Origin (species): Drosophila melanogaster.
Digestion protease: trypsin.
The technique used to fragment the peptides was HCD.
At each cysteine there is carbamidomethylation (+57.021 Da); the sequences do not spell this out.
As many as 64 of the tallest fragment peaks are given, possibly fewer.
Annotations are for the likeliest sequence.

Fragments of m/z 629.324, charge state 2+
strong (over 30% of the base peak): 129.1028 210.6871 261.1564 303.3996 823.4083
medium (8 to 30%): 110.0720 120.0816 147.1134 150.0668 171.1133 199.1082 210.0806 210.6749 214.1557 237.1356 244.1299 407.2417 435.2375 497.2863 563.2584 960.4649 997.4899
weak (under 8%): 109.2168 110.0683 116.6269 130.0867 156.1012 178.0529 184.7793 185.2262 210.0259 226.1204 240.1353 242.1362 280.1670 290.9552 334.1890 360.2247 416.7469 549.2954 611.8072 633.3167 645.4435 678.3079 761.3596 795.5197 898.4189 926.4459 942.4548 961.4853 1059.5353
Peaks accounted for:
m/z 147.11: y1
m/z 261.16: y2
m/z 360.22: y3
m/z 497.29: y4
m/z 823.41: y7
m/z 960.46: y8
m/z 1059.54: y9
m/z 199.11: b2
m/z 435.24: b4
m/z 761.36: b7
m/z 898.42: b8
m/z 997.49: b9
m/z 129.10: y1-H2O
m/z 130.09: y1-NH3
m/z 244.13: y2-NH3
m/z 942.45: y8-H2O
m/z 280.17: b3-H2O
m/z 171.11: a2
m/z 407.24: a4
m/z 237.14: int(VH)
m/z 334.19: int(PVH)
m/z 563.26: int(PNDHV)
m/z 110.07: immonium H
Top candidate: TPVHPNDHVNK
Confidence: very strong
Mods: none
Formula: C54H84N18O17
Monoisotopic mass: 1256.6262 Da
Intensity explained: 53%
Bonds covered: 7 of 10
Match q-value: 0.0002
Observed mass: 1256.633 Da
Order not shown by the fragments: T1-P2, P5-D7